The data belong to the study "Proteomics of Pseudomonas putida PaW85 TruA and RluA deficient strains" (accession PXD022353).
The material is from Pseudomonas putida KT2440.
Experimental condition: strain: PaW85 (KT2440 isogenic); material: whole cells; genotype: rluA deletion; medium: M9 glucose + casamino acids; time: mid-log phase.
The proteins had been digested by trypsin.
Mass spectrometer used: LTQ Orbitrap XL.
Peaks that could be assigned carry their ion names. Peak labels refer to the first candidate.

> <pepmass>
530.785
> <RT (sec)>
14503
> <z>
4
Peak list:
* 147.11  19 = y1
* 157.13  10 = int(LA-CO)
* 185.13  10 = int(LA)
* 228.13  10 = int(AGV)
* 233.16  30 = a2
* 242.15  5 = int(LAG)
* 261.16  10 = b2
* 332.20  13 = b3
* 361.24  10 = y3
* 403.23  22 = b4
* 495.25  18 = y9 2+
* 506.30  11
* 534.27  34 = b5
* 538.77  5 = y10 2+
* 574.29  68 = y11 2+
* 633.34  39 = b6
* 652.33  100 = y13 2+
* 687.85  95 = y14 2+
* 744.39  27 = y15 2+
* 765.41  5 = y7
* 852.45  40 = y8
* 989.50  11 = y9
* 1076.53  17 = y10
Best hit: LFAAMVLAGVASHSFAADTIK - 0.99
Bond coverage: 14 of 20
Protein match: Branched-chain amino acids ABC transporter-periplasmic leucine binding subunit (livK, Q88NR4)
Residues: 7-27
Protein's organism: Pseudomonas putida
Observed mass: 2119.111 Da